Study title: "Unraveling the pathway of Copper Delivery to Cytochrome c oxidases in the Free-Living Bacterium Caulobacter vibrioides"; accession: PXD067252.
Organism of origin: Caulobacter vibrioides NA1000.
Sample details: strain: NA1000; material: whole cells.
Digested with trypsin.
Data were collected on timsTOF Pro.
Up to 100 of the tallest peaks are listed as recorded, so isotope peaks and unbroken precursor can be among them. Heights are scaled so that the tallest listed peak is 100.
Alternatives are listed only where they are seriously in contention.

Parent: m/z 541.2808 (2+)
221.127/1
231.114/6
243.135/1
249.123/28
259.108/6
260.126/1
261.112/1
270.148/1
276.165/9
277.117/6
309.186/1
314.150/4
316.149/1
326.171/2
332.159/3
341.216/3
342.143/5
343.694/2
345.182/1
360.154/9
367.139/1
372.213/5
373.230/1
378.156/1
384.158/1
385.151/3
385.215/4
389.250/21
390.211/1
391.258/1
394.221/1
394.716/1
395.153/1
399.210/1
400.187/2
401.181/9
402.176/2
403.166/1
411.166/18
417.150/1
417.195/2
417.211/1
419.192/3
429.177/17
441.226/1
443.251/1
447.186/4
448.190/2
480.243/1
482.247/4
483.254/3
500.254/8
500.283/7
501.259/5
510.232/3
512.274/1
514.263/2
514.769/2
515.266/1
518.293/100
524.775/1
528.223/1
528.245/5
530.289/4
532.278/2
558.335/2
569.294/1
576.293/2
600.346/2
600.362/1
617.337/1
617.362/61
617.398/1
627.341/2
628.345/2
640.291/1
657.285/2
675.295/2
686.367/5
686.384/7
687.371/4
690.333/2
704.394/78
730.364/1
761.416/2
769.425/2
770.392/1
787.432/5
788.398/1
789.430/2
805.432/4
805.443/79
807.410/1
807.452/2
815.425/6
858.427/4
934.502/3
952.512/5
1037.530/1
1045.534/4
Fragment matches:
ion	m/z
y_4	518.293
y_7	805.443
y_6	704.394
y_5	617.362
a_2	249.123
y_3	389.250
b_3-H2O	360.154
y_2	276.165
y_4-H2O	500.283
y_6-H2O	686.384
b_2	277.117
b_2-H2O	259.108
y_7-H2O	787.432
y_8	952.512
b_4-H2O	447.186
y_8-H2O	934.502
internal TSVE	417.195
b_6-H2O	675.295
p-H2O++	532.278
b_4-H2O iso1	448.190
y_6-H2O++	343.694
y_5++	309.186
y_7-NH3++	394.716
internal SVE	316.149
y_7-H2O++	394.221
internal VELT	443.251
internal EL	243.135
Suggested sequence: EFTSVELTR - 0.99
PTMs: none
Formula: C47H76N12O17
Theoretical neutral mass: 1080.5451 Da
Intensity explained: 69%
Bond coverage: 7 of 8
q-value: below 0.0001
Source protein: Glutamyl-tRNA(Gln) amidotransferase subunit A (gatA, B8GZJ5)
Organism: Caulobacter vibrioides